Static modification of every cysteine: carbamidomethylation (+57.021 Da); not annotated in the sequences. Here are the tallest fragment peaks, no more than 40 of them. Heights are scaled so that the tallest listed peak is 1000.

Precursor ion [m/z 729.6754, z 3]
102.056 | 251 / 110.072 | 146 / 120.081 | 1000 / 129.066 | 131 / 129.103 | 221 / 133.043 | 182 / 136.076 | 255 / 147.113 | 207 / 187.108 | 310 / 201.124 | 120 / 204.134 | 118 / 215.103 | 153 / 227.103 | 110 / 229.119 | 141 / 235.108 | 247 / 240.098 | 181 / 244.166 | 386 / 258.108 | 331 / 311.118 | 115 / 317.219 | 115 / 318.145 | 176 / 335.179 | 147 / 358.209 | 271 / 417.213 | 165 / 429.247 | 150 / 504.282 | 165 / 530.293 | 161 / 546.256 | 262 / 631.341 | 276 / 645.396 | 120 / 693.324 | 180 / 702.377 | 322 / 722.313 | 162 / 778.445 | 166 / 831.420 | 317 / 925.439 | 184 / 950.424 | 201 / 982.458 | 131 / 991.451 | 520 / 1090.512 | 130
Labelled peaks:
- 147.11: y1
- 244.17: y2
- 358.21: y3
- 429.25: y4
- 530.29: y5
- 631.34: y6
- 702.38: y7
- 831.42: y8
- 991.45: y9
- 1090.51: y10
- 258.11: b2
- 722.31: b6
- 950.42: b8
- 129.10: y1-H2O
- 240.10: b2-H2O
- 102.06: a1
- 201.12: VE-CO internal
- 229.12: VE internal
- 318.15: PGY internal
- 417.21: PGYV internal
- 546.26: PGYVE internal
- 693.32: PGYVEF internal
- 120.08: imm(F)
- 133.04: imm(C(cam))
- 136.08: imm(Y)
Potential peptides:
1. EQFPGYVEFVCEATTANPK [99%]
Calculated monoisotopic mass: 2185.9990 Da
Matched intensity: 74%
Cleavages seen: 13 of 18
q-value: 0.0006
Protein: receptor protein-tyrosine kinase (LOC116297618, A0A6P8I1S7)
Location: 583-601
Residues the ladder does not order: E1-Q2, F3-Y6, V7-E8

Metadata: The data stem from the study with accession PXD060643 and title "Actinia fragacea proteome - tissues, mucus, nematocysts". The sample comes from Actinia fragacea. Sample conditions: extract: SDT buffer protein extract, trypsin digest. Protein digestion was performed with trypsin. These are HCD spectra acquired on Q Exactive HF.